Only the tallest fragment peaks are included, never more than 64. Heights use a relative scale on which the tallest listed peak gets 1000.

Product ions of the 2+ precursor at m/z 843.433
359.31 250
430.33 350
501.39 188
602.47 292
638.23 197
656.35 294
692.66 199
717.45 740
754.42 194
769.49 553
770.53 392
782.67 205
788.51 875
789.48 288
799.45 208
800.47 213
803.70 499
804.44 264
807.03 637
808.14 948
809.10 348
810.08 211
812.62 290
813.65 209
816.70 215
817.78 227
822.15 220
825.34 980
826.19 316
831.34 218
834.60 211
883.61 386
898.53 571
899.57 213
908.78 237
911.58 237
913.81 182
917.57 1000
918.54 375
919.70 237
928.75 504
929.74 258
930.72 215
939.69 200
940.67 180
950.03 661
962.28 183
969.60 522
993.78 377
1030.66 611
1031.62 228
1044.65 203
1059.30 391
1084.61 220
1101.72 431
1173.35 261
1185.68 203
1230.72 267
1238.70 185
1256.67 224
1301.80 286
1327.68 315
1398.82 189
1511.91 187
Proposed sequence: VDAVAEALEADTAAALR [0.99]
Modifications: none; Theoretical neutral mass: 1684.8632 Da; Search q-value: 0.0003; From protein: Uncharacterized protein (CHLRE_09g402997v5, A0A2K3DF58); Protein positions: 126-142; Observed mass: 1684.851 Da; Order not fixed by the main ion series: V1-V4
Matched peaks:
359.31 250 [y_3]
430.33 350 [y_4]
501.39 188 [y_5]
602.47 292 [y_6]
638.23 197 [?]
656.35 294 [b_7]
692.66 199 [?]
717.45 740 [y_7]
754.42 194 [?]
769.49 553 [b_8]
770.53 392 [?]
782.67 205 [?]
788.51 875 [y_8]
789.48 288 [y_8 M+1]
799.45 208 [?]
800.47 213 [?]
803.70 499 [?]
804.44 264 [?]
807.03 637 [?]
808.14 948 [?]
809.10 348 [?]
810.08 211 [?]
812.62 290 [?]
813.65 209 [?]
816.70 215 [?]
817.78 227 [?]
822.15 220 [?]
825.34 980 [?]
826.19 316 [?]
831.34 218 [?]
834.60 211 [precursor-H2O++]
883.61 386 [?]
898.53 571 [b_9]
899.57 213 [?]
908.78 237 [?]
911.58 237 [?]
913.81 182 [?]
917.57 1000 [y_9]
918.54 375 [y_9 M+1]
919.70 237 [?]
928.75 504 [?]
929.74 258 [?]
930.72 215 [?]
939.69 200 [?]
940.67 180 [?]
950.03 661 [?]
962.28 183 [?]
969.60 522 [b_10]
993.78 377 [?]
1030.66 611 [y_10]
1031.62 228 [y_10 M+1]
1044.65 203 [?]
1059.30 391 [?]
1084.61 220 [b_11]
1101.72 431 [y_11]
1173.35 261 [?]
1185.68 203 [b_12]
1230.72 267 [y_12]
1238.70 185 [b_13-H2O]
1256.67 224 [b_13]
1301.80 286 [y_13]
1327.68 315 [b_14]
1398.82 189 [b_15]
1511.91 187 [b_16]

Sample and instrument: The sample was prepared from Chlamydomonas reinhardtii. Conditions of this sample: run type: fraction series; strain: UTEX 2337 (cell wall-less); material: whole cells; extract: nuclear extract (CelLytic PN kit); method: size exclusion fractionation (BioSep-SEC-s4000), Orbitrap Fusion; fraction: 34. The enzyme used for digestion was trypsin. The fragment scans are low resolution (about ±0.5 m/z).